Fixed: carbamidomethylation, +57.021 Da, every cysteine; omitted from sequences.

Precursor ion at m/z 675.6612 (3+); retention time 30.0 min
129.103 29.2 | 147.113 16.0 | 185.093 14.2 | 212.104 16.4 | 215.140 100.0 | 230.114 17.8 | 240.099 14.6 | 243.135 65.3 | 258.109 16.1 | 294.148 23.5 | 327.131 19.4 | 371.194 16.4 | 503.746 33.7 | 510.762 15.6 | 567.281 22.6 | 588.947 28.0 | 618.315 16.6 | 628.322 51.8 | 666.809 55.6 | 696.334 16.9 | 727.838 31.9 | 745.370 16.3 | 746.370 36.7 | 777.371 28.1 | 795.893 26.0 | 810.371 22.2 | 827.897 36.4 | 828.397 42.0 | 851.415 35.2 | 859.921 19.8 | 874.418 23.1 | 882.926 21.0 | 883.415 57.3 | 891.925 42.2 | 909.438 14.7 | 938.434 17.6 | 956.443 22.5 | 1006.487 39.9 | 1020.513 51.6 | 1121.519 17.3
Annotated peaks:
  215.140 a2
  243.135 b2
  883.415 y15-NH3 2+
  891.925 y15 2+
  828.397 y14 2+ isotope
  827.897 y14 2+
  727.838 y12 2+
  129.103 y1-H2O
  777.371 y13 2+
  795.893 y14-CH4SO 2+
  294.148 y2
  567.281 y5
  956.443 y16 2+
  810.371 y7
  882.926 y15-H2O 2+
  859.921 y15-CH4SO 2+
  938.434 y8
  696.334 y6
  371.194 b3
  745.370 y13-CH4SO 2+
  258.109 int(EQ)
  147.113 y1
  240.099 int(EQ-H2O)
ID: LEQTVEQMKQNETTAM[+15.9949]K
Confidence: confident
Elemental formula: C82H141N23O32S2 | Precursor error: +3.1 ppm | Observed mass: 2023.962 Da
Probable co-eluting peptide: QTDPYQEDNLK/2 at m/z 675.81, with b2 230.114, y5 618.315, y6 746.370, y7 909.438, y8 1006.487, y9 1121.519

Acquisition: Taxonomy: Homo sapiens. enzyme=trypsin. Which fragmentation method? HCD.